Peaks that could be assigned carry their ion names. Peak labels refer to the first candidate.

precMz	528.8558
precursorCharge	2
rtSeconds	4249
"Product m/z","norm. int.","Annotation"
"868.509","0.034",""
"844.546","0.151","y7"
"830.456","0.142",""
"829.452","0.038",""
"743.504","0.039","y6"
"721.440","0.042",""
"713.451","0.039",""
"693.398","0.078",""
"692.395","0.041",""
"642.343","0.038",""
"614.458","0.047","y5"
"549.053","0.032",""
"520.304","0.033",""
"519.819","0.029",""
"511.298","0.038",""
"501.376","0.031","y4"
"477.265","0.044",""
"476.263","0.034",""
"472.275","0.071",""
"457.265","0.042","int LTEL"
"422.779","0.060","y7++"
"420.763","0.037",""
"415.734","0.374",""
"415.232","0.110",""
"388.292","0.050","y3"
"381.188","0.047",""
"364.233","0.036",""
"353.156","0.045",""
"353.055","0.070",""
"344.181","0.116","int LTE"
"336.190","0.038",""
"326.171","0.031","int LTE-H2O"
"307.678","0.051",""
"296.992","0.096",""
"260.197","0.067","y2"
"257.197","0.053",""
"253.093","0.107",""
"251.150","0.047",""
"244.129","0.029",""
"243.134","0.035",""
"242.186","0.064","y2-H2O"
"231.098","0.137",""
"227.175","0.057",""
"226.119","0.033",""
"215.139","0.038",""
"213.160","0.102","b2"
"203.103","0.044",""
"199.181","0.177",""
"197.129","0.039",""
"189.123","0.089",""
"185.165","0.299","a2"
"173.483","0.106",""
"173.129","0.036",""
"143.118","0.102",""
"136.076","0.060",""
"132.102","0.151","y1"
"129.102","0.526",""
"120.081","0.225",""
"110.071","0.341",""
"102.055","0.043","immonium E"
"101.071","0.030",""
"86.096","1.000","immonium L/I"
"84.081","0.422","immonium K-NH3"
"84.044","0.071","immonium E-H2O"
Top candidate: VLTELLKKL
Confidence: 0.99
Other candidates: none in contention
Error: +1.5 ppm; Cleavages seen: 7 of 8; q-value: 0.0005; Stretches of unproven order: V1-L2
Likely co-fragmented peptide: LLHDKLFGL, charge 2, m/z 528.32; its peaks: y2 189.123, b2 227.175, y3 336.190, b3 364.233, y6 692.395, y7 829.452

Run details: The sample under study is from Homo sapiens. Conditions of this sample: run type: fraction series; strain: SK-N-MC expressing HLA-A*02:01; material: cells; health: Ewing sarcoma; treatment: interferon gamma; dose: 100 IU/mL; time: 24 h; extract: HLA class I peptides (bb7.2 immunoprecipitation); fraction: 10. No protease was added before measurement. MS instrument: Orbitrap Fusion | fragmentation: HCD.